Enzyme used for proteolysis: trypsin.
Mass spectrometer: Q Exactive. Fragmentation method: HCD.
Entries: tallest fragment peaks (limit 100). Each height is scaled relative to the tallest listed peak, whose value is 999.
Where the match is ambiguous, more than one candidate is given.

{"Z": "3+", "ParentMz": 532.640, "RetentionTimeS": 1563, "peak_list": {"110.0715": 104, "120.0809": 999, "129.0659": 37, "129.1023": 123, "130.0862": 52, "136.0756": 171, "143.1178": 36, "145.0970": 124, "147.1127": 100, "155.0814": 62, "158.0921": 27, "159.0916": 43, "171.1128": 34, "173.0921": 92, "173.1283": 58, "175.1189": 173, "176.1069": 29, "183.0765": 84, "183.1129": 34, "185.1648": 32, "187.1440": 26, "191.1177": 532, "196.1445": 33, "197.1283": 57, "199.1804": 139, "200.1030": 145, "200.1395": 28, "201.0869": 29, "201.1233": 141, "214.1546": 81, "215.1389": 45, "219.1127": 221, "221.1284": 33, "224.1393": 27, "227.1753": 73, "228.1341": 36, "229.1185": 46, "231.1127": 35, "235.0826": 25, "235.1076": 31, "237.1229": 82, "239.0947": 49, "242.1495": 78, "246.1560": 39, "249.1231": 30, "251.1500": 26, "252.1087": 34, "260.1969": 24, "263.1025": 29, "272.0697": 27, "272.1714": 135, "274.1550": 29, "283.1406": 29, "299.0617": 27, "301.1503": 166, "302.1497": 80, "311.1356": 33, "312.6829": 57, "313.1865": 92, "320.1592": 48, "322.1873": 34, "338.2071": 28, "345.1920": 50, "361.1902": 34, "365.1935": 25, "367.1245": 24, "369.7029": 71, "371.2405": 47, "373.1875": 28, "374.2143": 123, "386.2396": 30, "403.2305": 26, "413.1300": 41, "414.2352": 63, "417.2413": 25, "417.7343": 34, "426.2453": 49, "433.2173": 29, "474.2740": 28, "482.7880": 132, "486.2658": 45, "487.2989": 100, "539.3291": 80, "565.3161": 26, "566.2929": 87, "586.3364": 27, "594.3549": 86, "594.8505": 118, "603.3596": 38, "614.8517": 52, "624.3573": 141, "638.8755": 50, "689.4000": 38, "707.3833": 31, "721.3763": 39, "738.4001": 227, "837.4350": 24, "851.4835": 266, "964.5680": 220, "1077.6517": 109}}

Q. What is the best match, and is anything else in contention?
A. AFTAQIIINHIQAR
Probability: 99%

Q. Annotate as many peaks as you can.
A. 110.0715 is immonium H | 120.0809 is immonium F | 145.0970 is internal TA-CO | 155.0814 is internal TA-H2O | 158.0921 is y1-NH3+ | 173.0921 is internal TA | 175.1189 is y1+ | 191.1177 is a2+ | 199.1804 is internal II-CO | 200.1030 is internal AQ | 200.1395 is internal IN-CO | 214.1546 is internal QI-CO | 219.1127 is b2+ | 221.1284 is internal FT-CO | 227.1753 is internal II | 228.1341 is internal IN | 231.1127 is internal FT-H2O | 242.1495 is internal QI | 246.1560 is y2+ | 249.1231 is internal FT | 251.1500 is internal HI | 252.1087 is internal NH | 283.1406 is internal TAQ-H2O | 301.1503 is internal TAQ | 302.1497 is b3-H2O+ | 312.6829 is y5++ | 313.1865 is internal AQI | 320.1592 is b3+ | 361.1902 is y6-NH3++ | 365.1935 is internal INH | 369.7029 is y6++ | 373.1875 is b4-H2O+ | 374.2143 is y3+ | 414.2352 is internal TAQI | 417.7343 is y7-NH3++ | 426.2453 is y7++ | 474.2740 is y8-NH3++ | 482.7880 is y8++ | 487.2989 is y4+ | 539.3291 is y9++ | 594.8505 is y10-NH3++ | 603.3596 is y10++ | 624.3573 is y5+ | 638.8755 is y11++ | 689.4000 is y12++ | 721.3763 is y6-NH3+ | 738.4001 is y6+ | 851.4835 is y7+ | 964.5680 is y8+ | 1077.6517 is y9+

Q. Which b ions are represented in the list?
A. b2 and b3.

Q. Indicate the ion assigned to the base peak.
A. The annotation at m/z 120.0809 is immonium F, which stands for the immonium ion of phenylalanine.

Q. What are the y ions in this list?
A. y1, y2, y3, y4, y5, y6, y7, y8, y9, y10, y11 and y12.

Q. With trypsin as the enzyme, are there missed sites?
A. Zero missed sites.